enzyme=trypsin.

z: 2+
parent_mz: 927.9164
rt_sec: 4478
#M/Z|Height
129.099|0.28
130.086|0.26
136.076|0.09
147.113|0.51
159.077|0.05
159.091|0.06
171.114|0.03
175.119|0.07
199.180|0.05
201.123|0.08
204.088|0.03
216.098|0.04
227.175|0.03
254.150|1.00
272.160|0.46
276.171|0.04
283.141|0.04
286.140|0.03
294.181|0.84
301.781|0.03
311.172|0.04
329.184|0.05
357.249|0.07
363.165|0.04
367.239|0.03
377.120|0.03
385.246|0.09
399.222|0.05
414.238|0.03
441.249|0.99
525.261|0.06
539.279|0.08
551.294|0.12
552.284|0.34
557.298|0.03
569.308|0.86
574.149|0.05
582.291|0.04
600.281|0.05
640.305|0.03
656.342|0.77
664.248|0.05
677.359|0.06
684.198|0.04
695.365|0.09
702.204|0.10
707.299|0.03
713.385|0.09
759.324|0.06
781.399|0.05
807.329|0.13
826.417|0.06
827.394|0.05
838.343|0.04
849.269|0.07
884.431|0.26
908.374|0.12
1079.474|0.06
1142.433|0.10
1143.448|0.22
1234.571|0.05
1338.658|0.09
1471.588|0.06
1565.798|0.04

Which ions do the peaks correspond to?
* 130.086 = y1-17
* 147.113 = y1
* 159.077 = b2
* 171.114 = int. LG
* 199.180 = int. LL-28
* 201.123 = int. SL
* 216.098 = int. SQ
* 227.175 = int. LL
* 254.150 = b3-18
* 272.160 = b3
* 276.171 = y2-18
* 286.140 = int. LGD
* 294.181 = y2
* 357.249 = a4
* 363.165 = int. SQF
* 367.239 = b4-18
* 385.246 = b4
* 399.222 = int. LLGD
* 441.249 = y3
* 539.279 = b6-18
* 551.294 = y4-18
* 552.284 = y4-17
* 557.298 = b6
* 569.308 = y4
* 656.342 = y5
* 695.365 = b8-18
* 707.299 = y12(2+)
* 713.385 = b8
* 807.329 = y6
* 908.374 = y7
* 1142.433 = y9

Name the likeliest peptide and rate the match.
ASLLGDGVSM[+15.9949]TC[+47.9847]SQFFK, 0.90

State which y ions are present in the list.
y1, y2, y3, y4, y5, y6, y7, y9 and y12.

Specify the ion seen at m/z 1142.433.
Peak m/z 1142.433 -> y9: the last 9 residues (SMTCSQFFK), charge 1+.

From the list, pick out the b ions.
b2, b3, b4, b6 and b8.